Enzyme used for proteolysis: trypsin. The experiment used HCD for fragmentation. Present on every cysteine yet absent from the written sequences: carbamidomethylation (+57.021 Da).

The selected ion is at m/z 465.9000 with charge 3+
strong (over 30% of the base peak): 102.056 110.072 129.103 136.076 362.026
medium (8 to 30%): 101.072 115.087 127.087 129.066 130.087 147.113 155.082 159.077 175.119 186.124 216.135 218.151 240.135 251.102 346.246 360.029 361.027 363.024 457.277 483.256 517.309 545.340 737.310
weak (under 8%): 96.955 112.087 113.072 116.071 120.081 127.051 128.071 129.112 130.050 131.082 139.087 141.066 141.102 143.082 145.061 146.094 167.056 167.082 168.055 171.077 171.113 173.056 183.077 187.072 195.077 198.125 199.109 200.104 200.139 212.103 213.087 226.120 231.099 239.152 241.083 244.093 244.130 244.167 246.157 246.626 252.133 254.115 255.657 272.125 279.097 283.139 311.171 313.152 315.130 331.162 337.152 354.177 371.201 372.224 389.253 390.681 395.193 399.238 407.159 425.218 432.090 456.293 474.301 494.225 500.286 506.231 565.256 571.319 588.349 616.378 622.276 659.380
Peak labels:
  147.113 y1 +K
  218.151 y2 +A
  389.253 y3 +K(carb)
  517.309 y4 +Q
  588.349 y5 +A
  659.380 y6 +A
  216.135 b2 +SK
  331.162 b3 +D
  494.225 b4 +Y
  565.256 b5 +A
  283.139 b5^2+
  622.276 b6 +G
  737.310 b7 +D
  129.103 y1-H2O
  130.087 y1-NH3
  200.139 y2-H2O
  372.224 y3-NH3
  500.286 y4-NH3
  571.319 y5-NH3
  198.125 b2-H2O
  199.109 b2-NH3
  313.152 b3-H2O
  244.093 internal AGD
  315.130 internal AGDA
  371.201 internal AQK(carb)
  407.159 internal DYAG
  101.072 Imm-Q
  136.076 Imm-Y
Ranking: {"SKDYAGDAAQK(carb)AK": 0.90}
Precursor mass error: -0.6 ppm
Explained intensity: 36%
Cleavages seen: 11 of 12
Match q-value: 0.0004